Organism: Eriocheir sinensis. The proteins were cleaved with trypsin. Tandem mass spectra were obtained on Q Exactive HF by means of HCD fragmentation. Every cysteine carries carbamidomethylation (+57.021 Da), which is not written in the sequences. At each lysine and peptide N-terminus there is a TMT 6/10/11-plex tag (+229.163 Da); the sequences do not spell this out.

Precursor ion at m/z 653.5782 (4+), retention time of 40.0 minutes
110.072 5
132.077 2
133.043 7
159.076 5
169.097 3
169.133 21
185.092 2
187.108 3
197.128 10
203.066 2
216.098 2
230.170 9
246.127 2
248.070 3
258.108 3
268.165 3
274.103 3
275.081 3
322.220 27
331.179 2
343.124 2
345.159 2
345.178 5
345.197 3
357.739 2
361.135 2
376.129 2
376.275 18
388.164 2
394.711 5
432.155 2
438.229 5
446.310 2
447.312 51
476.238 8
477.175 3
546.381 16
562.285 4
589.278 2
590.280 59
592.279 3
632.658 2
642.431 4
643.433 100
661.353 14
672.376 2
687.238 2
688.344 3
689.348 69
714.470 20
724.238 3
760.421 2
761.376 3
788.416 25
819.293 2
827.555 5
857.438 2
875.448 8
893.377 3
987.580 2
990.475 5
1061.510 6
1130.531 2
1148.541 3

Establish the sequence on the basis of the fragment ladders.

A neutral mass of 2610.284 Da follows from the precursor at m/z 653.5782 with charge 4+.

y ions: C-terminus first, starting mass water plus a proton (19.018):
y1 376.275: +357.257 = K(+229.16)
y2 447.312: +71.037 = A
y3 546.381: +99.069 = V
y4 643.433: +97.052 = P
y5 714.470: +71.037 = A
y6 827.555: +113.085 = L/I
y7 987.580: +160.025 = C(+57.02)
Taking the last y ion from MH+ leaves 1623.71 = a gap of unknown composition

b series, N-terminal end first, starting from the mass of a proton (1.007):
b1 345.197: +344.190 = D with the terminal +229.16
b2 476.238: +131.041 = M
b3 590.280: +114.042 = N
b4 689.348: +99.068 = V
b5 788.416: +99.068 = V
b6 875.448: +87.032 = S
b7 990.475: +115.027 = possibly D
b8 1061.510: +71.035 = A
b9 1148.541: +87.031 = S

Between the cleavages of b 1148.541 and y 987.580, by the precursor mass: 476.18 = a gap of unknown composition

Reading, N- to C-terminus: DMNVVS{115.027}AS{476.18}CLAPVAK (unresolved stretches are given as masses). L stands for leucine or isoleucine, which have the same mass.

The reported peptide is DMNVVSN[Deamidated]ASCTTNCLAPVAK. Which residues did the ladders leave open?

N[Deamidated] accounts for the 115.027 gap (calc. 115.027).
C[Carbamidomethyl]TTN accounts for the 476.18 gap (calc. 476.169).
The whole peptide comes to 2610.286 Da, against 2610.284 measured.

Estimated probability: 99%
Peaks accounted for: 376.28 [y1], 447.31 [y2], 546.38 [y3], 643.43 [y4], 322.22 [y4^2], 714.47 [y5], 357.74 [y5^2], 827.56 [y6], 987.58 [y7], 345.20 [b1], 476.24 [b2], 590.28 [b3], 689.35 [b4], 788.42 [b5], 875.45 [b6], 990.48 [b7], 1061.51 [b8], 1148.54 [b9], 857.44 [b6-18], 1130.53 [b9-18], 562.29 [a3], 661.35 [a4], 760.42 [a5], 159.08 [internal AS], 169.10 [internal AP], 169.13 [internal PV-28], 187.11 [internal VS], 197.13 [internal PV], 203.07 [internal SN[Deamidated]], 216.10 [internal TN], 248.07 [internal SC], 268.17 [internal APV], 274.10 [internal SN[Deamidated]A], 275.08 [internal NC], 345.16 [internal MNV], 361.14 [internal SN[Deamidated]AS], 376.13 [internal TNC], 388.16 [internal NCL], 477.18 [internal CTTN], 133.04 [imm. C(cam)], 230.17 [intact tag]